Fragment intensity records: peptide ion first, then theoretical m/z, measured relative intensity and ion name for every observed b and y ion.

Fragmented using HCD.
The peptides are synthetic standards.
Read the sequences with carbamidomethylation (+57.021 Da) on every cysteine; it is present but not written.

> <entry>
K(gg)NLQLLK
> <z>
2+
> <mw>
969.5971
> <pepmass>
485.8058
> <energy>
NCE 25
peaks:
824.499|71 (b6)
728.466|46 (y6)
711.415|52 (b5)
614.424|56 (y5)
598.331|19 (b4)
501.340|24 (y4)
470.272|17 (b3)
373.281|39 (y3)
357.188|22 (b2)
260.197|58 (y2)
147.113|100 (y1)

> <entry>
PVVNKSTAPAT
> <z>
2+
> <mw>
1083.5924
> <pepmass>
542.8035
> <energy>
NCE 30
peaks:
987.547|18 (y10)
965.541|10 (b10)
888.479|86 (y9)
797.452|3 (b8)
789.410|28 (y8)
675.367|10 (y7)
625.367|5 (b6)
547.272|3 (y6)
538.335|10 (b5)
483.274|36 (b10²⁺)
460.240|6 (y5)
447.756|4 (b9²⁺)
410.240|10 (b4)
296.197|18 (b3)
197.128|100 (b2)
120.066|28 (y1)

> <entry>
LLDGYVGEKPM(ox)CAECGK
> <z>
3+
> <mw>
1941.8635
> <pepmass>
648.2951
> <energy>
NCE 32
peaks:
1381.591|6 (y12)
1282.522|23 (y11)
1225.501|4 (y10)
1096.458|14 (y9)
968.363|75 (y8)
915.397|16 (y16²⁺)
871.311|3 (y7)
858.855|100 (y15²⁺)
801.341|45 (y14²⁺)
772.831|15 (y13²⁺)
724.275|12 (y6)
691.299|65 (y12²⁺)
641.765|65 (y11²⁺)
613.254|5 (y10²⁺)
564.245|6 (y5)
562.287|3 (b5)
548.733|23 (y9²⁺)
493.208|9 (y4)
484.685|9 (y8²⁺)
399.224|4 (b4)
364.165|35 (y3)
342.202|14 (b3)
247.107|2 (y4²⁺)
227.175|40 (b2)
204.134|19 (y2)
147.113|14 (y1)